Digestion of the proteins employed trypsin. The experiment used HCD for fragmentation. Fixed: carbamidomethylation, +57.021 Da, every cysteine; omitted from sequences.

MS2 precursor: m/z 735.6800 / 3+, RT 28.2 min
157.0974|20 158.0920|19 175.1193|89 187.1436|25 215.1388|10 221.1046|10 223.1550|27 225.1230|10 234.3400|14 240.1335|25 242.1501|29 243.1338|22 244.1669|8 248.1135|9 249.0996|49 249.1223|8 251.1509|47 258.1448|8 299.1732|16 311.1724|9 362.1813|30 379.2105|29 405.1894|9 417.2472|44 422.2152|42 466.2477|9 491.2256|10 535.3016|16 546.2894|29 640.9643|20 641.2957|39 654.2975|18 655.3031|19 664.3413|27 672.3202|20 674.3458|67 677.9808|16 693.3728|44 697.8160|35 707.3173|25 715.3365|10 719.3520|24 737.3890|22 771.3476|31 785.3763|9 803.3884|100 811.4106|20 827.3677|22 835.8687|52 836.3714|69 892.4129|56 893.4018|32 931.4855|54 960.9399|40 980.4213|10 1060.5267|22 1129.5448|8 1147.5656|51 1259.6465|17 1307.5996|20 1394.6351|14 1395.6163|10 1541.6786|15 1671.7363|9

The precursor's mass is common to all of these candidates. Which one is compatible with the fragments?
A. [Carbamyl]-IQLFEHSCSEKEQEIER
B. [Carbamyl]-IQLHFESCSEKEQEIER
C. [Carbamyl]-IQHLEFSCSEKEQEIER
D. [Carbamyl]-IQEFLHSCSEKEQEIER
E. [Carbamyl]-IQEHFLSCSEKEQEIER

C ([Carbamyl]-IQHLEFSCSEKEQEIER). Compare the matched b and y ions: 16 for A, 18 for B, 23 for C, 16 for D and 16 for E.

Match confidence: 0.99
Ion assignments:
y1 175.1193
y3 417.2472
y4 546.2894
y5 674.3458
y6 803.3884
y7 931.4855
y7(2+) 466.2477
y8 1060.5267
y9 1147.5656
y10 1307.5996
y10(2+) 654.2975
y11 1394.6351
y11(2+) 697.8160
y12 1541.6786
y12(2+) 771.3476
y13(2+) 835.8687
y14(2+) 892.4129
y15(2+) 960.9399
y15(3+) 640.9643
b1 157.0974
b3 422.2152
b4 535.3016
b5 664.3413
b6 811.4106
y1-NH3 158.0920
y6-H2O 785.3763
y9-H2O 1129.5448
y13-NH3(2+) 827.3677
b3-NH3 405.1894
internal LE-CO 215.1388
internal HL-CO 223.1550
internal LE-H2O 225.1230
internal EK-H2O 240.1335
internal LE 243.1338
internal HL 251.1509
internal EK 258.1448
internal QHL 379.2105
y15(3+) iso1 641.2957
y13(2+) iso1 836.3714